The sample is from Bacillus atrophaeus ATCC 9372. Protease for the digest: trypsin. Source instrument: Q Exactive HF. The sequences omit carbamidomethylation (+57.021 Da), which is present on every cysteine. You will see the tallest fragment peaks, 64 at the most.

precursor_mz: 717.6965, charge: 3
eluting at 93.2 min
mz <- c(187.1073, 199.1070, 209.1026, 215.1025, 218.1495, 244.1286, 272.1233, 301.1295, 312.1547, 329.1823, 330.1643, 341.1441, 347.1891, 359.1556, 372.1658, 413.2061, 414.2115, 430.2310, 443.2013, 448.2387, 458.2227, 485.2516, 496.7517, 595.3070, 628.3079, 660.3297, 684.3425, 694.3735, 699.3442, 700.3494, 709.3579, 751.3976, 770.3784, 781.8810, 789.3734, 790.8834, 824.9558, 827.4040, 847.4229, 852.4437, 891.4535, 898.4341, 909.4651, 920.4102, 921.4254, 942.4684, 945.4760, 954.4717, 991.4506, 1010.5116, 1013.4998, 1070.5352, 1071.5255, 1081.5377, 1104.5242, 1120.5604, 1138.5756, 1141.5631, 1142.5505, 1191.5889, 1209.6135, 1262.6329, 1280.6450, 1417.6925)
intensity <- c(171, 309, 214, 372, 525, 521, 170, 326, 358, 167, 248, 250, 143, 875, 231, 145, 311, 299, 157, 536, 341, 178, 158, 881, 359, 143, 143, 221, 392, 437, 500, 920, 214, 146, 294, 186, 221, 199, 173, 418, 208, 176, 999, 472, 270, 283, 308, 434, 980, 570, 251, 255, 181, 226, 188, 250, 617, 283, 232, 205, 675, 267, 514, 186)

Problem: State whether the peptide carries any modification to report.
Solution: No, none to report.

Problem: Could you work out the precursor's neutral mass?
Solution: Take the m/z, subtract 1.00728, multiply what remains by 3, and you get 2150.068 Da.

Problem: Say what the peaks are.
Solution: 218.1495 [y2+ +AK]; 347.1891 [y3+ +E]; 448.2387 [y4+ +T]; 595.3070 [y5+ +F]; 694.3735 [y6+ +V]; 751.3976 [y7+ +G]; 852.4437 [y8+ +T]; 909.4651 [y9+ +G]; 1010.5116 [y10+ +T]; 1081.5377 [y11+ +A]; 1138.5756 [y12+ +G]; 1209.6135 [y13+ +A]; 1280.6450 [y14+ +A]; 1417.6925 [y15+ +H]; 709.3579 [y15++]; 790.8834 [y16++ +Y]; 847.4229 [y17++ +I]; 954.4717 [y19++ +DV]; 244.1286 [b3+ +SGV]; 359.1556 [b4+ +D]; 458.2227 [b5+ +V]; 942.4684 [b9+]; 1013.4998 [b10+ +A]; 1070.5352 [b11+ +G]; 1141.5631 [b12+ +A]; 329.1823 [y3-H2O+]; 330.1643 [y3-NH3+]; 430.2310 [y4-H2O+]; 891.4535 [y9-H2O+]; 496.7517 [y10-H2O++]; 1120.5604 [y12-H2O+]; 1191.5889 [y13-H2O+]; 1262.6329 [y14-H2O+]; 700.3494 [y15-H2O++]; 781.8810 [y16-H2O++]; 945.4760 [y19-H2O++]; 341.1441 [b4-H2O+]; 187.1073 [int(VD-CO)]; 209.1026 [int(HA)]; 215.1025 [int(VD)]; 272.1233 [int(GVD)]; 301.1295 [int(YH)]; 372.1658 [int(YHA)]; 414.2115 [int(IYH)]; 443.2013 [int(YHAA)]; 485.2516 [int(IYHA)]

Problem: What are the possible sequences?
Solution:
1. SGVDVIYHAAGATGTGVFTEAK	very high, 99%